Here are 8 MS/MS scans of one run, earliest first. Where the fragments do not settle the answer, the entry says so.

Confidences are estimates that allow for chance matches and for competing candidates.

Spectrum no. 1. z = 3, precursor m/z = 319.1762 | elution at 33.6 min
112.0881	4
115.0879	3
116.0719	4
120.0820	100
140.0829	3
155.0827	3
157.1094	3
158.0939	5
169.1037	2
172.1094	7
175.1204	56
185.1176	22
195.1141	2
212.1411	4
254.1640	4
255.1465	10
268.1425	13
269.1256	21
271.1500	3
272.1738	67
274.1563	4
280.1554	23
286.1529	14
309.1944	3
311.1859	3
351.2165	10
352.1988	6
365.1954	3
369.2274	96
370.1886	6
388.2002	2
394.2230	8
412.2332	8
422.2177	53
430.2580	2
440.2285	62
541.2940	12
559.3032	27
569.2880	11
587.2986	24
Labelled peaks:
ion	m/z
y1+	175.1204
y2+	272.1738
y3+	369.2274
y3++	185.1176
b2+	286.1529
b4+	440.2285
b5+	587.2986
y1-H2O+	157.1094
y1-NH3+	158.0939
y2-H2O+	254.1640
y2-NH3+	255.1465
y3-H2O+	351.2165
y3-NH3+	352.1988
b2-H2O+	268.1425
b2-NH3+	269.1256
b3-H2O+	365.1954
b4-H2O+	422.2177
b5-H2O+	569.2880
a4+	412.2332
a5+	559.3032
int(PG)	155.0827
int(PP)	195.1141
int(RPG)	311.1859
imm R-NH3	112.0881
imm F	120.0820
Candidates, best first:
1. ERPGFPPR (prob. 99%)

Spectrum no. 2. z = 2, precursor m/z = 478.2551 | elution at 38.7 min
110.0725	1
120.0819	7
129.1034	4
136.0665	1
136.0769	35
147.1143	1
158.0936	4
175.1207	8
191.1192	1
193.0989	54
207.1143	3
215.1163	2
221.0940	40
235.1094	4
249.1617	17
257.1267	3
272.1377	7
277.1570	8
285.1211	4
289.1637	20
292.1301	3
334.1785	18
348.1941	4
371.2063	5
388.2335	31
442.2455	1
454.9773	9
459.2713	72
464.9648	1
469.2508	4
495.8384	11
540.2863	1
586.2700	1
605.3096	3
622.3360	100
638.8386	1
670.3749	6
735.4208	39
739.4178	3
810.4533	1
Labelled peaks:
ion	m/z
y1+	175.1207
y3+	289.1637
y4+	388.2335
y5+	459.2713
y6+	622.3360
y7+	735.4208
b2+	221.0940
b3+	334.1785
y1-NH3+	158.0936
y2-NH3+	215.1163
y3-NH3+	272.1377
y4-NH3+	371.2063
y5-NH3+	442.2455
y6-NH3+	605.3096
a2+	193.0989
p-H2O++	469.2508
int(YA-CO)	207.1143
int(YA)	235.1094
int(YL-CO)	249.1617
int(YL)	277.1570
int(LYA)	348.1941
imm Y	136.0769
Candidates, best first:
1. GYLYAVGGR (prob. 99%)

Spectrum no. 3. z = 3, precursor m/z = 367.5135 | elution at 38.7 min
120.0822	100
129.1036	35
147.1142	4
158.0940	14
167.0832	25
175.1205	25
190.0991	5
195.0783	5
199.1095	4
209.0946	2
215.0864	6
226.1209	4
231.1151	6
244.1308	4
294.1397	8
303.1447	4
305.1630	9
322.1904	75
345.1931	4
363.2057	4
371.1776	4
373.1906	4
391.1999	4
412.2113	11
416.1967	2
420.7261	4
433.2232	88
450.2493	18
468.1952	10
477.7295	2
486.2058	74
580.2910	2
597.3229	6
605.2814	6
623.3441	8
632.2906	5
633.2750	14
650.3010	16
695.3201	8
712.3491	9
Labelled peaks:
ion	m/z
y1+	175.1205
y2+	322.1904
y3+	450.2493
y4+	597.3229
y5+	712.3491
y6++	420.7261
y1-NH3+	158.0940
y2-NH3+	305.1630
y3-NH3+	433.2232
y4-NH3+	580.2910
y5-NH3+	695.3201
y6-NH3++	412.2113
y7-NH3++	477.7295
b3-H2O+	371.1776
b4-H2O+	486.2058
b5-H2O+	633.2750
int(KD)	244.1308
int(KDF)	391.1999
imm F	120.0822
Candidates, best first:
1. EMKDFQFR (prob. 99%)

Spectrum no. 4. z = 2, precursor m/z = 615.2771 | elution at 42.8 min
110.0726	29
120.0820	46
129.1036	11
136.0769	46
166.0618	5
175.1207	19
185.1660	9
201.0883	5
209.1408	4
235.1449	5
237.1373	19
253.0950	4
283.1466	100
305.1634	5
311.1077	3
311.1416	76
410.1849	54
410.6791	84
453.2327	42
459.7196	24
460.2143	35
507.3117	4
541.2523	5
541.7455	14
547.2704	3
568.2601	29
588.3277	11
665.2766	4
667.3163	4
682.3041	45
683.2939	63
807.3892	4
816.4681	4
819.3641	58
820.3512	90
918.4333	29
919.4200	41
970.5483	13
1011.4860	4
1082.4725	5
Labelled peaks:
ion	m/z
y1+	175.1207
y3+	453.2327
y4+	568.2601
y5+	683.2939
y6+	820.3512
y6++	410.6791
y7+	919.4200
y7++	460.2143
y8+	1082.4725
y8++	541.7455
b2+	311.1416
b4+	547.2704
y2-NH3+	305.1634
y5-H2O+	665.2766
a2+	283.1466
int(VH-CO)	209.1408
int(VH)	237.1373
int(HN(+0.98))	253.0950
imm H	110.0726
imm F	120.0820
imm Y	136.0769
Candidates, best first:
1. FYVHN(+0.98)DMFR (prob. 99%)

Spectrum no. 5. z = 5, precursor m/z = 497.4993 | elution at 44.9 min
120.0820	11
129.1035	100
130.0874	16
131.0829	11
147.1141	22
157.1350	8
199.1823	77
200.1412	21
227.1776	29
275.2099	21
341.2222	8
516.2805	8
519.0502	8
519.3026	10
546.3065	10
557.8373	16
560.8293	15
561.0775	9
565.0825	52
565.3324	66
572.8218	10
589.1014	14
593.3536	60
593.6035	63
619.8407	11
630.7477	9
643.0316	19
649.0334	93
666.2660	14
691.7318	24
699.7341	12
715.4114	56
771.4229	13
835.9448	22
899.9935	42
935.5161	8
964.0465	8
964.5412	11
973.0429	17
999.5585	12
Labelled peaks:
ion	m/z
y1+	147.1141
y2+	275.2099
y9++	557.8373
y16++	973.0429
y16+++	649.0334
y17+++	691.7318
y18+++	715.4114
b2+	227.1776
y1-H2O+	129.1035
y1-NH3+	130.0874
y16-H2O++	964.0465
y16-NH3++	964.5412
a2+	199.1823
imm F	120.0820
Candidates, best first:
1. ILIAKPIMFRGEVRLNVEEKK (prob. 90%)

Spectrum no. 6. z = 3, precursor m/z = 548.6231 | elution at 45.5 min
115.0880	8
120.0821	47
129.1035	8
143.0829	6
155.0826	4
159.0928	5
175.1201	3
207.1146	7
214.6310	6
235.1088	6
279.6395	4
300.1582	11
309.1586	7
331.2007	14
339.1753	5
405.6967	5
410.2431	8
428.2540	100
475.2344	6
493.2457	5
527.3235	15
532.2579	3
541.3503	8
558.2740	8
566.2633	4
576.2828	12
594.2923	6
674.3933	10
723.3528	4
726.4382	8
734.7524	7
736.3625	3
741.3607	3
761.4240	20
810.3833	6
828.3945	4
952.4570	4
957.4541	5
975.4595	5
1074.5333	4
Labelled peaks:
ion	m/z
y3+	331.2007
y4+	428.2540
y4++	214.6310
y5+	527.3235
y6+	674.3933
y7+	761.4240
b2+	143.0829
b9+	736.3625
y1-H2O+	129.1035
y4-H2O+	410.2431
b11-H2O+	952.4570
a2+	115.0880
int(PG)	155.0826
int(FS-CO)	207.1146
int(FS)	235.1088
int(PGPG)	309.1586
int(PGPGPS)	493.2457
imm F	120.0821
Candidates, best first:
1. AAPGPGPSTFSFVPPSK (prob. 90%)

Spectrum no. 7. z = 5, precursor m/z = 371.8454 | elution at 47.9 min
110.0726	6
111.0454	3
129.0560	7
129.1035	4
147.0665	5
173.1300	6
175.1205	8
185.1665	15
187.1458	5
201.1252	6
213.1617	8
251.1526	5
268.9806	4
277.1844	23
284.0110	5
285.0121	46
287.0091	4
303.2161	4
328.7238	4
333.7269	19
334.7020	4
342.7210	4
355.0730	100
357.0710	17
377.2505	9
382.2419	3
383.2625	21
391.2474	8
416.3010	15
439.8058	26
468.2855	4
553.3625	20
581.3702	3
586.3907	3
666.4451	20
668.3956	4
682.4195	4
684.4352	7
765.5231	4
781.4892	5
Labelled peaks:
ion	m/z
y1+	175.1205
y2+	303.2161
y3+	416.3010
y4+	553.3625
y4++	277.1844
y5+	666.4451
y5++	333.7269
y6+	765.5231
y6++	383.2625
y7++	439.8058
y10++	586.3907
b2+	201.1252
b6+	684.4352
b6++	342.7210
b7+	781.4892
b7++	391.2474
b7-H2O++	382.2419
a2+	173.1300
int(VL-CO)	185.1665
int(VL)	213.1617
int(LH)	251.1526
int(EKLP)	468.2855
imm H	110.0726
Candidates, best first:
1. VTLEKLPPVLVLHLKR (prob. 99%)

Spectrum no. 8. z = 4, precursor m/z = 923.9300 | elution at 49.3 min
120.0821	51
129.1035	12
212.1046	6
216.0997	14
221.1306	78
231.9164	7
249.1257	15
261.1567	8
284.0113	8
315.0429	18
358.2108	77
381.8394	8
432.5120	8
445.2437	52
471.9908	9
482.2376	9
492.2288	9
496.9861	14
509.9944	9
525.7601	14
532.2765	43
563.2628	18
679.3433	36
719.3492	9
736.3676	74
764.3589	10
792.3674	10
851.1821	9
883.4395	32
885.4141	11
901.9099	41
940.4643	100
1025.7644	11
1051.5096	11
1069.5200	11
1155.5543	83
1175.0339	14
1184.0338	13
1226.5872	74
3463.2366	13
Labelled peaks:
ion	m/z
y2+	261.1567
y3+	358.2108
y4+	445.2437
y5+	532.2765
y6+	679.3433
y7+	736.3676
y8+	883.4395
y9+	940.4643
y11+	1155.5543
y12+	1226.5872
y17++	792.3674
b2+	249.1257
b25++	1184.0338
y1-H2O+	129.1035
y7-NH3+	719.3492
y10-NH3+	1051.5096
y10-H2O++	525.7601
b5-H2O+	492.2288
b6-H2O+	563.2628
b18-H2O++	885.4141
b25-H2O++	1175.0339
a2+	221.1306
int(PN)	212.1046
int(SQ)	216.0997
imm F	120.0821
Candidates, best first:
1. TFGGFASSSFGEQKPTGTFSSGGGSVASQGFGFSSPNK isolated at M+1 (prob. 60%)
2. TFGGFASSSFGEQ(+0.98)KPTGTFSSGGGSVASQGFGFSSPNK (prob. 30%)

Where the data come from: The specimen is from Homo sapiens. The sample was digested using trypsin. How were the ions fragmented? By HCD.